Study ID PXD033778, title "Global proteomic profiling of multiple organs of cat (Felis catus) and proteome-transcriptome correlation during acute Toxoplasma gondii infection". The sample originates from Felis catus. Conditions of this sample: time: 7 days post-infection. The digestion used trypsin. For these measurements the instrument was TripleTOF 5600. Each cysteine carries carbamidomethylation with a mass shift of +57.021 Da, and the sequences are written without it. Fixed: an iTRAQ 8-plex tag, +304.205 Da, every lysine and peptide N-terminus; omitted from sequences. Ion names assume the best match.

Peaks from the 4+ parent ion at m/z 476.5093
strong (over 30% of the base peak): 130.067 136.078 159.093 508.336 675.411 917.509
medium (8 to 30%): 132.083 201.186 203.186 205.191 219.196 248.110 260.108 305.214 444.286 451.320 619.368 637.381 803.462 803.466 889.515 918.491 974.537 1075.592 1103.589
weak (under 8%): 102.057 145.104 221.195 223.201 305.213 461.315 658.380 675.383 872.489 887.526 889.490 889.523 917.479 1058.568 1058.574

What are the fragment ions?
m/z 451.32: y1
m/z 508.34: y2
m/z 637.38: y3
m/z 461.32: b1
m/z 675.41: b3
m/z 803.47: b4
m/z 917.51: b5
m/z 1103.59: b6
m/z 619.37: y3-H2O
m/z 658.38: b3-NH3
m/z 889.52: a5
m/z 1075.59: a6
m/z 136.08: imm. Y
m/z 159.09: imm. W
m/z 305.21: tag ion

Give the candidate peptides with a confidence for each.
RVDQNWYEGK
Probability correct: 0.99
Competing matches: none

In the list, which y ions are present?
y1, y2 and y3.

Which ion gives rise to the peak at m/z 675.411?
The signal at m/z 675.411 corresponds to b3, namely the first 3 residues (RVD), charge 1+.